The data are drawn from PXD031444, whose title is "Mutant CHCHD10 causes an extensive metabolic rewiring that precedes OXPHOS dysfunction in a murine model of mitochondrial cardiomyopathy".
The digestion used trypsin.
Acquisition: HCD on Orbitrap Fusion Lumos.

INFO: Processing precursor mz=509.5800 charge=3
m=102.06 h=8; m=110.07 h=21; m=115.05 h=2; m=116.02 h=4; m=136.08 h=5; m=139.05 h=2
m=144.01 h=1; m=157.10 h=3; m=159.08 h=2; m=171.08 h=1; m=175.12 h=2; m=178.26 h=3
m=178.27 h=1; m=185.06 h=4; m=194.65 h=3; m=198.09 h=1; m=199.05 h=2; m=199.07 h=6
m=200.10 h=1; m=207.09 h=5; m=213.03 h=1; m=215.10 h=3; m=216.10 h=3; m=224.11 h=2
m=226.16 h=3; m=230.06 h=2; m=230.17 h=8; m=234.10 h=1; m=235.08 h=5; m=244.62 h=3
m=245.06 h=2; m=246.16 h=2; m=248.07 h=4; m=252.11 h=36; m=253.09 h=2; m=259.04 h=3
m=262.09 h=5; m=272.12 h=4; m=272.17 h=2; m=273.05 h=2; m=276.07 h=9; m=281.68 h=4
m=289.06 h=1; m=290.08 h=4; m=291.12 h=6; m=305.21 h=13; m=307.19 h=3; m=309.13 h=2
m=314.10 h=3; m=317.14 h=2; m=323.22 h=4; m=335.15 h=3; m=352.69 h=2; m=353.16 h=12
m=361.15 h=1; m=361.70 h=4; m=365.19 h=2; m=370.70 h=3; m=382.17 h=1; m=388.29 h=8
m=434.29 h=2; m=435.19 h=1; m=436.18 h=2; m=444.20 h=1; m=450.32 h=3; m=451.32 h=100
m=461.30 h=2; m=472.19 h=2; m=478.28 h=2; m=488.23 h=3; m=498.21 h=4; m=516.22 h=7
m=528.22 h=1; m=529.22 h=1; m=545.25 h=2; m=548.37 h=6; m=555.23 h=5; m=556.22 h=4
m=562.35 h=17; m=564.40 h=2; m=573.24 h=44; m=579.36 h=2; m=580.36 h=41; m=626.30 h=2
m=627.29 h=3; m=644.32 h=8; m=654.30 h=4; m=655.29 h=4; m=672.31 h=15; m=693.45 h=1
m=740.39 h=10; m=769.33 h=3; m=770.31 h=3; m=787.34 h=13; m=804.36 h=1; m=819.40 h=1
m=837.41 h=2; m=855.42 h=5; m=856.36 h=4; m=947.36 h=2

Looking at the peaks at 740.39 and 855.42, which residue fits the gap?
The step is 115.03; aspartate (D) has residue mass 115.03 and matches it.

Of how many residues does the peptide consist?
Peptide length = 10 residues.

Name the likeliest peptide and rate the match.
1) HNTYGVDC[Carbamidomethyl]EK[TMTpro], secure

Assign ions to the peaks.
102.06 [imm. E]; 110.07 [imm. H]; 136.08 [imm. Y]; 157.10 [int. GV]; 198.09 [int. NT-H2O]; 215.10 [int. VD]; 216.10 [int. NT]; 224.11 [a(2)+]; 226.16 [y(1)++]; 234.10 [b(2)-H2O+]; 235.08 [b(2)-NH3+]; 248.07 [int. DC[Carbamidomethyl]-CO]; 252.11 [b(2)+]; 262.09 [int. C[Carbamidomethyl]E-CO]; 272.12 [int. GVD]; 276.07 [int. DC[Carbamidomethyl]]; 281.68 [y(2)-H2O++]; 290.08 [int. C[Carbamidomethyl]E]; 305.21 [intact tag]; 335.15 [b(3)-H2O+]; 353.16 [b(3)+]; 361.70 [y(3)-H2O++]; 370.70 [y(3)++]; 434.29 [y(1)-NH3+]; 435.19 [int. YGVD]; 436.18 [int. NTYG]; 451.32 [y(1)+]; 488.23 [a(4)+]; 498.21 [b(4)-H2O+]; 516.22 [b(4)+]; 545.25 [a(5)+]; 555.23 [b(5)-H2O+]; 556.22 [b(5)-NH3+]; 562.35 [y(2)-H2O+]; 573.24 [b(5)+]; 580.36 [y(2)+]; 644.32 [a(6)+]; 654.30 [b(6)-H2O+]; 655.29 [b(6)-NH3+]; 672.31 [b(6)+]; 740.39 [y(3)+]; 769.33 [b(7)-H2O+]; 770.31 [b(7)-NH3+]; 787.34 [b(7)+]; 837.41 [y(4)-H2O+]; 855.42 [y(4)+]; 947.36 [b(8)+]